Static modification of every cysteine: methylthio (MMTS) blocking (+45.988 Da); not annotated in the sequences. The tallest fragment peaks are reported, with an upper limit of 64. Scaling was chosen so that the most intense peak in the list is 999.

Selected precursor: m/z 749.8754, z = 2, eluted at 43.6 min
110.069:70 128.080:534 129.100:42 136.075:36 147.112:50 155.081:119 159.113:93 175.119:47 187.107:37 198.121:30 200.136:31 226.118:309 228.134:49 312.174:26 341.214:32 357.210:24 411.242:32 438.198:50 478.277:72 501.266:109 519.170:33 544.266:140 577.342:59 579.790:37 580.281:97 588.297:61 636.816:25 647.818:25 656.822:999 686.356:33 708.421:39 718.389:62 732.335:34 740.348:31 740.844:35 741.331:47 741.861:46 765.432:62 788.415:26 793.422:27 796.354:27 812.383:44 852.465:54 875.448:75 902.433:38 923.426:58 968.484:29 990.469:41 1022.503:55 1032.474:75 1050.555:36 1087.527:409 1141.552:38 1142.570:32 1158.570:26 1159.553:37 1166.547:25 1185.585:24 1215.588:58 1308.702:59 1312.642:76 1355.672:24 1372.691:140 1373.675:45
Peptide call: SVPGAPDSSLSPQEK
ID confidence: 99%
PTMs: none
Precursor mass error: +3.4 ppm
Matched intensity: 53%
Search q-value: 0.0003
Observed mass: 1497.736 Da
Ion assignments:
147.112	y1
501.266	y4
588.297	y5
788.415	y7
875.448	y8
990.469	y9
1087.527	y10
544.266	y10++
1158.570	y11
579.790	y11++
1215.588	y12
1312.642	y13
656.822	y13++
187.107	b2
1141.552	y11-NH3
647.818	y13-H2O++
159.113	a2
155.081	internal-PG
226.118	internal-PQ
438.198	internal-PGAPD

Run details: The sample originates from Rattus norvegicus. Sample conditions: strain: BXH6 recombinant inbred; material: liver; genotype: Tuft1 nonsense mutant. Proteins were proteolysed with trypsin. The peptide ions were fragmented by HCD; the mass spectrometer was Orbitrap Exploris 480.